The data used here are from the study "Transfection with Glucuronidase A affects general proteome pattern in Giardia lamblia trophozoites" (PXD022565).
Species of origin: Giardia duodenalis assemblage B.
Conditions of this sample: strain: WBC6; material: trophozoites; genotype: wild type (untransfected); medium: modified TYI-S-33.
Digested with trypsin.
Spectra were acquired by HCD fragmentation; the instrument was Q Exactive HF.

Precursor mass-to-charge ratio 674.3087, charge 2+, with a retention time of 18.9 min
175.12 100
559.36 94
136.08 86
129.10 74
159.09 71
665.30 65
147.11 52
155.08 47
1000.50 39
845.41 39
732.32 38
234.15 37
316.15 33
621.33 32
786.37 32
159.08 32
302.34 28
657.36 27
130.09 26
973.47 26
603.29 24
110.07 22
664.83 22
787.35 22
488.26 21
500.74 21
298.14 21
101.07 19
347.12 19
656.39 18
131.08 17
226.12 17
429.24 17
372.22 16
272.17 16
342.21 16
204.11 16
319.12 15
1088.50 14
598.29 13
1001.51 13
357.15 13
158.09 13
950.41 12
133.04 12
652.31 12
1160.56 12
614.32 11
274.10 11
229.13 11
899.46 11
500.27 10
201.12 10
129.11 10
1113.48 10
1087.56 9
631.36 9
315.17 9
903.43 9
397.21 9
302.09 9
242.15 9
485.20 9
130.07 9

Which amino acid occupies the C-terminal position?
Arginine (R).

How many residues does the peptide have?
A total of 13 residues.

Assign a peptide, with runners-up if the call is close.
- SATDGALEDAQNR: firm, 99%

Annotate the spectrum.
immonium Q: 101.07
immonium R: 129.11
a2: 131.08
y1-NH3: 158.09
b2: 159.08
y1: 175.12
int GAL: 242.15
int TDG: 274.10
b6-H2O: 485.20
y4: 488.26
b7-H2O: 598.29
y5: 603.29
y7: 845.41
y9: 973.47
y10: 1088.50